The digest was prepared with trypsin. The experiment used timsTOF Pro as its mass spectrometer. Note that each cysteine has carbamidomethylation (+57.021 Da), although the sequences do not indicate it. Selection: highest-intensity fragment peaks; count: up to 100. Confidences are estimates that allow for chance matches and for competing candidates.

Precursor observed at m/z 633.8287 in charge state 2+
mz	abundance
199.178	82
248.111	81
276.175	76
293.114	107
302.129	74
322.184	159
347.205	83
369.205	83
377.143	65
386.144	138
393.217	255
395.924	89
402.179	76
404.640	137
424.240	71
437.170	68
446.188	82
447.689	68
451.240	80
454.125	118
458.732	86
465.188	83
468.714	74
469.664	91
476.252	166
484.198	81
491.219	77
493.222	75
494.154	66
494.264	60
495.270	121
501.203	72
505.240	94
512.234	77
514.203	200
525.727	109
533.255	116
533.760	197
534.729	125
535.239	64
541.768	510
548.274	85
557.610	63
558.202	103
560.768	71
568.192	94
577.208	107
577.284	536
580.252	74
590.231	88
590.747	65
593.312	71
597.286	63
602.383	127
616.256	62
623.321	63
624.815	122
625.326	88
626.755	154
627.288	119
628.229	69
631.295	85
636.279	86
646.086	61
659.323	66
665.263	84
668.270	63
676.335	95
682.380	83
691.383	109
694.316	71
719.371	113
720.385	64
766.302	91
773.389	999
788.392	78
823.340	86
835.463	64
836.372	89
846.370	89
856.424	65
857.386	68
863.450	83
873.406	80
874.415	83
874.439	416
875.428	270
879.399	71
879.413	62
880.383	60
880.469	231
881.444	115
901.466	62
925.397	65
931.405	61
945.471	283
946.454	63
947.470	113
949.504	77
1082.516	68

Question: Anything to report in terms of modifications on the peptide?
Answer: No.

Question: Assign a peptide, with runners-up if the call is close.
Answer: IAHATPQCQIK 99%

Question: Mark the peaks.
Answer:
322.18 → b3
386.14 → PQC internal
393.22 → b4
402.18 → CQI internal
476.25 → b5-H2O
494.26 → b5
514.20 → PQCQ internal
533.26 → y9-NH3(2+)
541.77 → y9(2+)
548.27 → y4
560.77 → b10(2+)
577.28 → y10(2+)
624.82 → p-H2O(2+)
625.33 → p-NH3(2+)
627.29 → PQCQI internal
659.32 → y5-NH3
676.34 → y5
691.38 → a7
719.37 → b7
773.39 → y6
856.42 → y7-H2O
874.44 → y7
879.41 → b8
945.47 → y8
1082.52 → y9

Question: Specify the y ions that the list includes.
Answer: y4, y5, y6, y7, y8, y9 and y10.

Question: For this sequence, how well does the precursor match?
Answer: The calculated m/z is 633.8348, so the error is -9.6 ppm.